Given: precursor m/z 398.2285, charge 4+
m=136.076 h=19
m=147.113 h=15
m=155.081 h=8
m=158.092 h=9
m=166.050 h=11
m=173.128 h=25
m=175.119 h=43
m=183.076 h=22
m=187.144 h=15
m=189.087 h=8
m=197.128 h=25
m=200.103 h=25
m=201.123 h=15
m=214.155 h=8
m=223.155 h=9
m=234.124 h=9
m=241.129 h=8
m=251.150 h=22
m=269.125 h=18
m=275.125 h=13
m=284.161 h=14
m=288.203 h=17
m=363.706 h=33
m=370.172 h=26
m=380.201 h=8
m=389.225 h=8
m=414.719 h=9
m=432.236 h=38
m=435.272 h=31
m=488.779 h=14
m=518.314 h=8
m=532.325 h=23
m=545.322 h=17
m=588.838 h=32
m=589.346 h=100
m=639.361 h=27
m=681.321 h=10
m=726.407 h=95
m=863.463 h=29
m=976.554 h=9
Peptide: AQLTSLLHHGPFLR [firm]
Calculated mass: 1588.8838 Da
Mass error: +0.7 ppm
From protein: Monocarboxylate transporter 13 (SLC16A13, Q7RTY0)
Species: Homo sapiens
Precursor neutral mass: 1588.885 Da
Residues whose order the peaks leave open: A1-Q2
Fragment ions: {"175.12": "y1 +R", "288.20": "y2 +L", "435.27": "y3 +F", "532.33": "y4 +P", "589.35": "y5 +G", "726.41": "y6 +H", "363.71": "y6^2", "863.46": "y7 +H", "432.24": "y7^2", "976.55": "y8 +L", "488.78": "y8^2", "545.32": "y9^2 +L", "588.84": "y10^2 +S", "639.36": "y11^2 +T", "200.10": "b2 +AQ", "158.09": "y1-NH3", "183.08": "b2-NH3", "155.08": "GP internal", "173.13": "SL-CO internal", "189.09": "TS internal", "201.12": "SL internal", "223.16": "LH-CO internal", "251.15": "LH internal", "275.13": "HH internal"}

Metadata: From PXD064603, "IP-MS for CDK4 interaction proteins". The sample material stems from Homo sapiens. The sample: strain: HEK-293T; material: cells; genotype: Flag empty vector; treatment: anti-Flag immunoprecipitation; time: 48 h after transfection; extract: Flag M2-agarose pull-down, SDS-PAGE. The peptides result from digestion with trypsin. The measurements used Orbitrap Fusion Lumos as the mass spectrometer and HCD for fragmentation.